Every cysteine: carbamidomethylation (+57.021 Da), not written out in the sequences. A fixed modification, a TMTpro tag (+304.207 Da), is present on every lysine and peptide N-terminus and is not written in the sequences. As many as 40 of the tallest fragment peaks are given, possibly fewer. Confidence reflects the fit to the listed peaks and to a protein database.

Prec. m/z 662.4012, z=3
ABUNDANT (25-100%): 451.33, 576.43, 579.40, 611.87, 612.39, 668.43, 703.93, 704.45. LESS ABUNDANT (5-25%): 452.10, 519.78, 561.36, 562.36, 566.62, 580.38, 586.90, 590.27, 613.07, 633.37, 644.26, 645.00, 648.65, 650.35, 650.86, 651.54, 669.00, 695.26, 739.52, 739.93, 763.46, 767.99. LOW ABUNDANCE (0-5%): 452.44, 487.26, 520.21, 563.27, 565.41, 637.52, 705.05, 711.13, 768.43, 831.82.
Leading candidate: TVVAEYAIALAQK [strong, 90%]
PTMs: only the fixed ones
Elemental formula: C79[13C]14H155N17[15N]4O25
Theoretical neutral mass: 1984.1854 Da
Mass error: -1.8 ppm
Matched intensity: 65%
Residues the ladder does not order: T1-A7, I8-A9
Explained peaks:
m/z 703.93: b_11++
m/z 611.87: b_9++
m/z 451.33: y_1
m/z 576.43: a_3 or b_8++
m/z 668.43: b_10++
m/z 579.40: y_2
m/z 650.35: y_3
m/z 519.78: b_7++
m/z 580.38: y_2 M+1
m/z 763.46: y_4
m/z 767.99: b_12++
m/z 633.37: y_3-NH3
m/z 561.36: y_2-H2O

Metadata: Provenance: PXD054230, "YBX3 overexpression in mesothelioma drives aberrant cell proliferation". Sample from Homo sapiens. The sample: material: cultured cells; mixed conditions: mesothelioma patient-derived cell lines 7T, 8T, 13T and healthy primary control cells. Proteins were digested with trypsin. MS/MS on Orbitrap Fusion Lumos, fragmentation by CID. Fragments were measured at unit resolution, so match them within 0.5 m/z.